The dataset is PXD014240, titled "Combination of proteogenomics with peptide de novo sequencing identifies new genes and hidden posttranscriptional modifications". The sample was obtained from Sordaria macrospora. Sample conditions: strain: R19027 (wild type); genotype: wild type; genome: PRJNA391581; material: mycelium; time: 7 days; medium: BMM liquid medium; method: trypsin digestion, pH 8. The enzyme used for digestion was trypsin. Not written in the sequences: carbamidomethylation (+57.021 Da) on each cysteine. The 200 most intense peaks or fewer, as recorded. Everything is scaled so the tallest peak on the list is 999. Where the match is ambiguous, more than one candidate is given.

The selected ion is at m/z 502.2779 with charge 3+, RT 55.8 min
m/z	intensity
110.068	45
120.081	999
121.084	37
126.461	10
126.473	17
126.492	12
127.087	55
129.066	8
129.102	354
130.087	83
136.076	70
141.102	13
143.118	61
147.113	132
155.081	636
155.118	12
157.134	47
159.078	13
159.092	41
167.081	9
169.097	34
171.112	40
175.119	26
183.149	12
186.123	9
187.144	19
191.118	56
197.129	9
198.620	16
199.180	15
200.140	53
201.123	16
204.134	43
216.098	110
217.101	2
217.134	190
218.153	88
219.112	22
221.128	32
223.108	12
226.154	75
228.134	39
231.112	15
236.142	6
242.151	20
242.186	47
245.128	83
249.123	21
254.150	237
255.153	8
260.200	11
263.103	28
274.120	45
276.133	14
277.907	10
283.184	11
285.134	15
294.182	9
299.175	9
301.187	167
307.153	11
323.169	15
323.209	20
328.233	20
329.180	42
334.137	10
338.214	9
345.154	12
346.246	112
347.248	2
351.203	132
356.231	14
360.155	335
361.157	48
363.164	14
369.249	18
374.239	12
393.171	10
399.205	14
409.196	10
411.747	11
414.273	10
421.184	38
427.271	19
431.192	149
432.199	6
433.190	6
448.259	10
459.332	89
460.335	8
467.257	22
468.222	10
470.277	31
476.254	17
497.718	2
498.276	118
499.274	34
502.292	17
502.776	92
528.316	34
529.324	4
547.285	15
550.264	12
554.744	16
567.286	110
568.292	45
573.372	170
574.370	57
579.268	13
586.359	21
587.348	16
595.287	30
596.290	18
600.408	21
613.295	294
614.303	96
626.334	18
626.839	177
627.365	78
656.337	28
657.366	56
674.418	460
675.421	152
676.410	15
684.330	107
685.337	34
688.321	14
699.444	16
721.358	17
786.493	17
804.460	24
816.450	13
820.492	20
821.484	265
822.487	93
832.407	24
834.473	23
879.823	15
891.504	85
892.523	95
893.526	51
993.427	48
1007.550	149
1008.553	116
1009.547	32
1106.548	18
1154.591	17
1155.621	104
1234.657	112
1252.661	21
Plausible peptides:
- PGVPFDAFTNLKAK	0.99
Formula: C71H109N17O19 | Matched intensity: 75% | Backbone bonds with an ion: 12 of 13 | Protein: Uncharacterized protein (SMACR_03483, A0A8S8ZQJ9) | Position in protein: 2-15 | Species: Sordaria macrospora | Precursor neutral mass: 1503.812 Da
Fragment annotation:
mz,ion
120.081,F immonium
155.081,b2
674.418,y6
129.102,y1-H2O
360.155,internal PFD
613.295,b6
821.484,y7
254.150,b3
217.134,internal PF-CO
573.372,y5
675.421,y6 13C
431.192,internal PFDA
1007.550,y9
351.203,b4
147.113,y1
498.276,b5
1008.553,y9 13C
346.246,y3
1234.657,y11-NH3
216.098,internal TN
684.330,b7
614.303,b6 13C
892.523,y8
822.487,y7 13C
459.332,y4
218.153,y2
245.128,internal PF
130.087,y1-NH3
226.154,a3
574.370,y5 13C
191.118,internal AF-CO
127.087,a2
200.140,y2-H2O
893.526,y8 13C
361.157,internal PFD 13C
242.186,internal LK
329.180,internal TNL
228.134,internal NL
121.084,F immonium 13C
685.337,b7 13C
221.128,internal FT-CO
470.277,a5
595.287,b6-H2O
656.337,a7
263.103,internal FD
804.460,y7-NH3
219.112,internal AF
249.123,internal FT
323.209,a4
328.233,y3-H2O
596.290,b6-H2O 13C
626.334,y11 2+
476.254,internal FTNL
201.123,y2-NH3
231.112,internal FT-H2O
356.231,internal NLK
363.164,internal FTN
345.154,internal FTN-H2O
334.137,internal FDA
197.129,internal VP
460.335,y4 13C
255.153,b3 13C
236.142,b3-H2O
432.199,internal PFDA 13C
217.101,internal TN 13C
347.248,y3 13C